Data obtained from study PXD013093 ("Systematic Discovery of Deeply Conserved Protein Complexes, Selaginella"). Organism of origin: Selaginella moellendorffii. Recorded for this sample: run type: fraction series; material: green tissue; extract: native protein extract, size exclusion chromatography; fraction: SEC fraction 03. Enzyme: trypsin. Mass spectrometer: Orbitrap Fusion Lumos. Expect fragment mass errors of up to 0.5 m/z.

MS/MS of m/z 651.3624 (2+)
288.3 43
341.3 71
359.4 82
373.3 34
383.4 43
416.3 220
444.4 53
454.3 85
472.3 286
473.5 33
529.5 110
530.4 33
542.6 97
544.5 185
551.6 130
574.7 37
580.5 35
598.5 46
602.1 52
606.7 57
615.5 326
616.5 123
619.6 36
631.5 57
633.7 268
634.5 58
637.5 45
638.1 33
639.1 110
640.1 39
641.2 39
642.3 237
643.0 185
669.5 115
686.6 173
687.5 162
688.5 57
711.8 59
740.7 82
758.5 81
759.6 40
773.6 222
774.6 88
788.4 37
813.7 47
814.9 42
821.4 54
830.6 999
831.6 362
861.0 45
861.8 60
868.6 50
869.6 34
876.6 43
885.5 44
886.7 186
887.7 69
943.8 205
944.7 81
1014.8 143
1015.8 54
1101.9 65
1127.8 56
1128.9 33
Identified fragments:
- 830.6: y9
- 831.6: y9 M+1
- 615.5: y6
- 472.3: b5 or y10++
- 642.3: parent-H2O++
- 773.6: y8
- 943.8: y10 or b11
- 886.7: b10
- 544.5: y5
- 686.6: y7
- 1014.8: y11
- 551.6: y12++
- 669.5: b8-H2O or y7-NH3
- 529.5: b6
- 542.6: y12-H2O++
- 774.6: y8 M+1
- 454.3: b5-H2O
- 359.4: b4 or y3
- 758.5: b9
- 887.7: b10 M+1
- 1127.8: b13
- 1015.8: y11 M+1
- 444.4: a5
- 602.1: y13++
- 868.6: b10-H2O
- 813.7: y9-NH3
- 759.6: b9 M+1
- 530.4: b6 M+1
- 1128.9: b13 M+1
Proposed sequence: VTSAIGSAAQGALR 0.99
Molecular formula: C54H96N18O19; Intensity explained: 65%; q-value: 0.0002; Protein: Uncharacterized protein (SELMODRAFT_167519, D8R2X3); Residues: 454-467; Protein's organism: Selaginella moellendorffii